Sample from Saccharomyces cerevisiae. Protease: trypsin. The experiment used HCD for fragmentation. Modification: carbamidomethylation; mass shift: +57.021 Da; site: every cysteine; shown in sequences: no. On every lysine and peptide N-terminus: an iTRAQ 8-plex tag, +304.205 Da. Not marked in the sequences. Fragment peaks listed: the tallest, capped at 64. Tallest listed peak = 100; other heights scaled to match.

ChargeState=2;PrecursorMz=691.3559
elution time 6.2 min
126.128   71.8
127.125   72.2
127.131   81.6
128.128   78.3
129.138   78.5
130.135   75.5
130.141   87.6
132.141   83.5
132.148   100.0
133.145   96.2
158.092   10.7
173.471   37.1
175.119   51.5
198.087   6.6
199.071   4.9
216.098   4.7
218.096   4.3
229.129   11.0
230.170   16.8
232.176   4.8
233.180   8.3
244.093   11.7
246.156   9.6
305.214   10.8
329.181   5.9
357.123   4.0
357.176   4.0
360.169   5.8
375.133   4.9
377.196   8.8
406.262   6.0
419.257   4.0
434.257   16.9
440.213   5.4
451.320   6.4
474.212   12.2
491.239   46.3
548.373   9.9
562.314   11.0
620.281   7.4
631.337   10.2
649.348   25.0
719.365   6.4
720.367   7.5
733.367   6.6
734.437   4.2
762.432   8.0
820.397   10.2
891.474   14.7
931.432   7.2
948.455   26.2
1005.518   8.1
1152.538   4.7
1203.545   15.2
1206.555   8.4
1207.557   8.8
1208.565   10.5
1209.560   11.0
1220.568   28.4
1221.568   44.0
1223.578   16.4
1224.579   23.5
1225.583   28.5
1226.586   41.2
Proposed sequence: EQSIENMAR
P(correct): 0.99
Modified residues: only the fixed ones
Molecular formula: C49[13C]7H96N17[15N]O20S
Precursor mass error: -0.1 ppm
Bond coverage: 8 of 8
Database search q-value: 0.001
Peak labels: [(175.119, "y1"), (491.239, "y4"), (948.455, "y8"), (649.348, "b3"), (434.257, "b1"), (891.474, "b5"), (474.212, "y4-NH3"), (562.314, "b2"), (229.129, "y2-NH3"), (305.214, "cleaved tag"), (158.092, "y1-NH3"), (631.337, "b3-H2O"), (820.397, "y7"), (246.156, "y2"), (377.196, "y3"), (1005.518, "b6"), (762.432, "b4"), (620.281, "y5"), (931.432, "y8-NH3"), (733.367, "y6"), (406.262, "a1"), (329.181, "int QSI"), (360.169, "y3-NH3"), (375.133, "int ENM"), (734.437, "a4"), (357.123, "int ENM-H2O"), (357.176, "int IEN")]